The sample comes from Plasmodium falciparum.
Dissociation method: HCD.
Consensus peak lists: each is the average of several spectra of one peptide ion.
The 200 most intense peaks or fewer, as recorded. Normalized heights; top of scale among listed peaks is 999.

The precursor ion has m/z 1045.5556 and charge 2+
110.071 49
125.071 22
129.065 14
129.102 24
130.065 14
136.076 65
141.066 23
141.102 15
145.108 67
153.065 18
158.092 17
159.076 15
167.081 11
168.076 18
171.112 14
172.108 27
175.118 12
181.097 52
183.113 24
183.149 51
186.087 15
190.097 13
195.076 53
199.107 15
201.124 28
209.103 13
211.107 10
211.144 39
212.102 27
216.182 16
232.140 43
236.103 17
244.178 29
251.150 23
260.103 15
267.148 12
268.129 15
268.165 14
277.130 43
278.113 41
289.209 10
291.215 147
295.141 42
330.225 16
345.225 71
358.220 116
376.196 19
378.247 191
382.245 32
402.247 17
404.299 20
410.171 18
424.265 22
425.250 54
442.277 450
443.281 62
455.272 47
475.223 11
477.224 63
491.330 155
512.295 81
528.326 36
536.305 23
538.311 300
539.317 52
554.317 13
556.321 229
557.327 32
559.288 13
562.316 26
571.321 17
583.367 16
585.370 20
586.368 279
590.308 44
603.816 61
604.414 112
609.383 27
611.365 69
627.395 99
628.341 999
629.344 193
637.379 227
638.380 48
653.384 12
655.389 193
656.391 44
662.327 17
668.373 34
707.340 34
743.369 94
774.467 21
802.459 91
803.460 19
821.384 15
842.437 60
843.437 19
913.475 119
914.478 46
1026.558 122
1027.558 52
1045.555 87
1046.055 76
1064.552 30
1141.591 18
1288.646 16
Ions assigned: 145.108: whole tag | 158.092: y1-NH3 | 171.112: internal AV | 175.118: y1 | 181.097: internal PT-H2O | 183.113: internal TV-H2O | 183.149: internal PL-CO | 199.107: internal PT | 201.124: internal TV | 211.144: internal PL | 212.102: internal NP | 216.182: a1 | 232.140: y2 | 244.178: b1 | 267.148: internal FF-CO | 268.165: internal PLG | 295.141: internal FF | 330.225: a2 | 345.225: y3 | 358.220: b2 | 410.171: internal FFD | 424.265: y4-H2O | 425.250: y4-NH3 | 442.277: y4 | 443.281: y4 isotope | 455.272: b3 | 528.326: a4 | 538.311: b4-H2O | 539.317: b4-H2O isotope | 556.321: b4 | 557.327: b4 isotope | 571.321: y5 | 627.395: a5 | 628.341: y6 | 629.344: y6 isotope | 637.379: b5-H2O | 638.380: b5-H2O isotope | 655.389: b5 | 656.391: b5 isotope | 707.340: internal PTVFFD | 743.369: y7 | 774.467: a6 | 802.459: b6 | 803.460: b6 isotope | 842.437: y8 | 843.437: y8 isotope | 913.475: y9 | 914.478: y9 isotope | 1026.558: y10 | 1027.558: y10 isotope | 1045.555: parent++ | 1046.055: parent++ isotope | 1064.552: b8 | 1141.591: y11 | 1288.646: y12
Peptide matches: {"[iTRAQ4plex]-VNPTVFFDIAVDGEPLGR": "99%"}
Formula: C93[13C]3H148N23[15N]O28
Bond coverage: 17 of 17
Order taken from the database: none